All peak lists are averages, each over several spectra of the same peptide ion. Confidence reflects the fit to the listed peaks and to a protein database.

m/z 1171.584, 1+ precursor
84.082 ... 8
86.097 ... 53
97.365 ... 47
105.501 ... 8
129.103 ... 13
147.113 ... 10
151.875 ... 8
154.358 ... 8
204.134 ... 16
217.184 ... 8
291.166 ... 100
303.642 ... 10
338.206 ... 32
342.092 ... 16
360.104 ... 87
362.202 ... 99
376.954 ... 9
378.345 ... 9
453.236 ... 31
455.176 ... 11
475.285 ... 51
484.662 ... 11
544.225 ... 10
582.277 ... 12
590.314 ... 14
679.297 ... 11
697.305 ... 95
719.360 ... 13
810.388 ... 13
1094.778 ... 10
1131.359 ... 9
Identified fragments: {"147.11": "y1+ +K", "204.13": "y2+ +G", "291.17": "y3+ +S", "362.20": "y4+ +A", "475.29": "y5+ +L", "590.31": "y6+ +D", "719.36": "y7+ +E", "338.21": "b3+ +Q[Gln->pyro-Glu]II", "453.24": "b4+ +D", "582.28": "b5+ +E", "697.31": "b6+ +D", "810.39": "b7+ +L", "129.10": "y1-H2O+", "679.30": "b6-H2O+", "342.09": "int(DED-H2O)", "360.10": "int(DED)", "84.08": "imm(K-NH3)", "86.10": "imm(L/I)"}
Candidate: Q[Gln->pyro-Glu]IIDEDLASGK, 99%
Modified residues: cyclisation to pyroglutamate on Q1; Formula: C50H82N12O20; Explained intensity: 81%; From protein: Glutamine--tRNA ligase (glnS, P00962); Location: 14-24; Organism: Escherichia coli; Residues the ladder does not order: Q1-I3

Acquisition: The material is from Escherichia coli. MS2 fragmentation method: HCD.